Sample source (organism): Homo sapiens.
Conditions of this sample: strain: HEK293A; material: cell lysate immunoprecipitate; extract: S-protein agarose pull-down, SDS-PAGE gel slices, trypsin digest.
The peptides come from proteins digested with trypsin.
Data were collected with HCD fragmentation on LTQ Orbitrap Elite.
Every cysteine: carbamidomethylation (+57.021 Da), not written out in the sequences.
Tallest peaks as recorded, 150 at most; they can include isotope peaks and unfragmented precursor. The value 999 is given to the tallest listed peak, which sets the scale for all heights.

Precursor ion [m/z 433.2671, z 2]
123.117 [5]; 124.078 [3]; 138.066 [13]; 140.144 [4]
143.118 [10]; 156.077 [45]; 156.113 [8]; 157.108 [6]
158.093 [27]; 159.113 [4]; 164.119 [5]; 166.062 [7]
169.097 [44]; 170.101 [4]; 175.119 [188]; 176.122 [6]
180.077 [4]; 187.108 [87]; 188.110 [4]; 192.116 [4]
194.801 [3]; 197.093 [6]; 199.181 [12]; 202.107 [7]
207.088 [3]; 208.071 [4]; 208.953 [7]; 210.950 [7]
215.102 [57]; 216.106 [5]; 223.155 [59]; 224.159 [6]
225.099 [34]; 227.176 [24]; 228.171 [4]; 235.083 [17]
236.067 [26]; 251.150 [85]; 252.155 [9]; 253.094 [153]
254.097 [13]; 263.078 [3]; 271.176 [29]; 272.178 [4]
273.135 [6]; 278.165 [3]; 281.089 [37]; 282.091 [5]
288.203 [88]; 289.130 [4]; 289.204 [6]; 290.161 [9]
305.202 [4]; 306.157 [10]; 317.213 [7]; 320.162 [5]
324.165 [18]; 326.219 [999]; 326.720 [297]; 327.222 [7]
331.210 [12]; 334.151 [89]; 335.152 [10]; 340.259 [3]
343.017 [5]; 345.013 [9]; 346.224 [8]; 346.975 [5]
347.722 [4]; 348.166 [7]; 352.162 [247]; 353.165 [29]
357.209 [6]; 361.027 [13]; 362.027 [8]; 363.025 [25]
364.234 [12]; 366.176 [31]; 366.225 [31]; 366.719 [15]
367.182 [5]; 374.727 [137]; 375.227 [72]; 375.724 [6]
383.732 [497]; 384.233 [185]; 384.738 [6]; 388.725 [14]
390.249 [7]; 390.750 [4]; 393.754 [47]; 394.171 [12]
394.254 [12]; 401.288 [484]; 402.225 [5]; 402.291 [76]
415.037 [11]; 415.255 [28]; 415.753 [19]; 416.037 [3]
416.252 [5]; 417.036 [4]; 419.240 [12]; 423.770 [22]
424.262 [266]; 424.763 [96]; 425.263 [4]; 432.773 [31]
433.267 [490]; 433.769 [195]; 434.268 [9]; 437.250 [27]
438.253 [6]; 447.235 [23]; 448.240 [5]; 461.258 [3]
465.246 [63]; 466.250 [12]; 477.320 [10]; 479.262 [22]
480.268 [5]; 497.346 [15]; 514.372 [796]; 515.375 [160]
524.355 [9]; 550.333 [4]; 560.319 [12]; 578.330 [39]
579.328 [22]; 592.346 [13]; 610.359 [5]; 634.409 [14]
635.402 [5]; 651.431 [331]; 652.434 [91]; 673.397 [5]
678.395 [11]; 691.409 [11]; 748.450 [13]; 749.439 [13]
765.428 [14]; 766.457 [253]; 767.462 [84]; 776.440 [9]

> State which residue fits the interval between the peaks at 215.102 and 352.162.
The peaks are 137.060 apart, matching histidine (H) with residue mass 137.059.

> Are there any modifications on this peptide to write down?
No, there is none to report.

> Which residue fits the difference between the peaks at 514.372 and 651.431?
The residue mass of histidine (H) is 137.059, which matches the gap of 137.059.

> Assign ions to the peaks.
{"175.119": "y1 +R", "288.203": "y2 +L", "401.288": "y3 +L", "514.372": "y4 +L", "651.431": "y5 +H", "326.219": "y5 2+", "766.457": "y6 +D", "383.732": "y6 2+", "215.102": "b2 +VD", "352.162": "b3 +H", "465.246": "b4 +L", "578.330": "b5 +L", "691.409": "b6 +L", "157.108": "y1-H2O", "158.093": "y1-NH3", "271.176": "y2-NH3", "497.346": "y4-NH3", "634.409": "y5-NH3", "748.450": "y6-H2O", "374.727": "y6-H2O 2+", "197.093": "b2-H2O", "334.151": "b3-H2O", "447.235": "b4-H2O", "560.319": "b5-H2O", "673.397": "b6-H2O", "187.108": "a2", "324.165": "a3", "437.250": "a4", "550.333": "a5", "424.262": "parent-H2O 2+", "433.267": "parent 2+", "199.181": "LL-CO internal", "223.155": "HL-CO internal", "225.099": "DH-CO internal", "227.176": "LL internal", "251.150": "HL internal", "253.094": "DH internal", "340.259": "LLL internal", "364.234": "HLL internal", "366.176": "DHL internal", "477.320": "HLLL internal", "479.262": "DHLL internal", "176.122": "y1 isotope", "188.110": "a2 isotope", "216.106": "b2 isotope", "224.159": "HL-CO internal isotope", "252.155": "HL internal isotope", "254.097": "DH internal isotope", "272.178": "y2-NH3 isotope", "289.204": "y2 isotope", "326.720": "y5 2+ isotope", "327.222": "y5 2+ 2nd isotope", "335.152": "b3-H2O isotope", "353.165": "b3 isotope", "367.182": "DHL internal isotope", "375.227": "y6-H2O 2+ isotope", "384.233": "y6 2+ isotope", "384.738": "y6 2+ 2nd isotope", "402.291": "y3 isotope", "424.763": "parent-H2O 2+ isotope", "425.263": "parent-H2O 2+ 2nd isotope", "433.769": "parent 2+ isotope", "434.268": "parent 2+ 2nd isotope", "438.253": "a4 isotope", "448.240": "b4-H2O isotope", "466.250": "b4 isotope", "480.268": "DHLL internal isotope", "515.375": "y4 isotope", "579.328": "b5 isotope", "652.434": "y5 isotope", "767.462": "y6 isotope"}

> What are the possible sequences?
VDHLLLR
Certainty: almost certain
Other candidates: none

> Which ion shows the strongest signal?
The identity of the m/z 326.219 peak is y5 2+: the last 5 residues (HLLLR), charge 2+.

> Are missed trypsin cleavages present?
No site was missed.